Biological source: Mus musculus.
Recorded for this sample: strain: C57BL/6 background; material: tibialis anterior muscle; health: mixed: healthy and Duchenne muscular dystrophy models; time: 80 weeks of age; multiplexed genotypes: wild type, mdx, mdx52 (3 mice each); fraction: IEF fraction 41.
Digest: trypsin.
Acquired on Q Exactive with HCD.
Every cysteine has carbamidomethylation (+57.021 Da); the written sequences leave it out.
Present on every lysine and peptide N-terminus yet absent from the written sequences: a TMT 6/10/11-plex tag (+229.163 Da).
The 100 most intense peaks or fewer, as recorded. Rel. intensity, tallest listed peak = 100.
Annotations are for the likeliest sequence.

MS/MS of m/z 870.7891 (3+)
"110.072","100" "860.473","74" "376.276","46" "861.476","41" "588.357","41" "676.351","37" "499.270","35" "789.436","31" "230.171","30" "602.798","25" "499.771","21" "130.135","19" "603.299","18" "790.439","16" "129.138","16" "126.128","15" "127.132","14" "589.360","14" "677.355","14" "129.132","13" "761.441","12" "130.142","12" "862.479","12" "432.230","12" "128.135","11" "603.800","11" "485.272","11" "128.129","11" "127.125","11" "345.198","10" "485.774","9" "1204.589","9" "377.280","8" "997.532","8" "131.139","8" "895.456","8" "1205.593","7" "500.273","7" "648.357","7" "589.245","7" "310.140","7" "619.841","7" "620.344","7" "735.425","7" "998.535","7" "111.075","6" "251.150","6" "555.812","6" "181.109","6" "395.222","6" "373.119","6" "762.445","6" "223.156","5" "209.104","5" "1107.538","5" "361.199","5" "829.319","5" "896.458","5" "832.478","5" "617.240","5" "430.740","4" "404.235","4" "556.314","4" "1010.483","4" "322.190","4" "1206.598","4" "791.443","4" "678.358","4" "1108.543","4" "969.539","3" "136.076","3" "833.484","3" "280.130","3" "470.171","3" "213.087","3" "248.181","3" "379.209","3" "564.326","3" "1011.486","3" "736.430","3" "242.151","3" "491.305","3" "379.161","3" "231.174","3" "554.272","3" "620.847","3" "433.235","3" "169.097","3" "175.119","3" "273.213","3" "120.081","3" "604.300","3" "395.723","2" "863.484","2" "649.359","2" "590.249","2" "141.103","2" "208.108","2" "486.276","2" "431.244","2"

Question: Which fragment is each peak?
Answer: H immonium at 110.072, b6 at 860.473, y1 at 376.276, b6 M+1 at 861.476, y3 at 588.357, b4 at 676.351, b7++ at 499.270, b5 at 789.436, whole tag at 230.171, y8++ at 602.798, b7++ M+1 at 499.771, reporter ion at 130.135, y8++ M+1 at 603.299, b5 M+1 at 790.439, reporter ion at 129.138, reporter ion at 126.128, reporter ion at 127.132, y3 M+1 at 589.360, b4 M+1 at 677.355, reporter ion at 129.132, a5 at 761.441, reporter ion at 130.142, b6 M+2 at 862.479, b2 at 432.230, reporter ion at 128.135, y8++ M+2 at 603.800, reporter ion at 128.129, reporter ion at 127.125, b1 at 345.198, y8 at 1204.589, y1 M+1 at 377.280, b7 at 997.532, reporter ion at 131.139, y5 at 895.456, y8 M+1 at 1205.593, b7++ M+2 at 500.273, a4 at 648.357, int(PPD) at 310.140, b9++ at 619.841, b9++ M+1 at 620.344, y4 at 735.425, b7 M+1 at 998.535, H immonium M+1 at 111.075, int(HI) at 251.150, b8++ at 555.812, int(AH-CO) at 181.109, int(PDC) at 373.119, a5 M+1 at 762.445, int(HI-CO) at 223.156, int(AH) at 209.104, y7 at 1107.538, y5 M+1 at 896.458, a6 at 832.478, int(PPDCF) at 617.240, a2 at 404.235, b8++ M+1 at 556.314, y6 at 1010.483, int(IAH) at 322.190, y8 M+2 at 1206.598, b5 M+2 at 791.443, b4 M+2 at 678.358, y7 M+1 at 1108.543, a7 at 969.539, a6 M+1 at 833.484, int(PPDC) at 470.171, int(PD) at 213.087, int(HIQ) at 379.209, y6 M+1 at 1011.486, y4 M+1 at 736.430, int(IQ) at 242.151, y2 at 491.305, whole tag M+1 at 231.174, y7++ at 554.272, b9++ M+2 at 620.847, b2 M+1 at 433.235, int(PA) at 169.097, F immonium at 120.081, y8++ M+3 at 604.300, b6 M+3 at 863.484, a4 M+1 at 649.359, int(PA-CO) at 141.103

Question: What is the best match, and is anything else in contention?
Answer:
* DSPFIAHIQPAPPDCFPDK (confidence 99%)

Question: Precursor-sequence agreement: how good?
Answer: Calculated m/z 870.7857 implies an error of +3.9 ppm.

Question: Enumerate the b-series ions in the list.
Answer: b1, b2, b4, b5, b6, b7, b8 and b9.

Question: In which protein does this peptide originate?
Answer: Filamin-C (Flnc, Q8VHX6), residues 652 to 670.

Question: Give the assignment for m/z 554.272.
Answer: The ion y7++ accounts for m/z 554.272: the last 7 residues (PDCFPDK), charge 2+.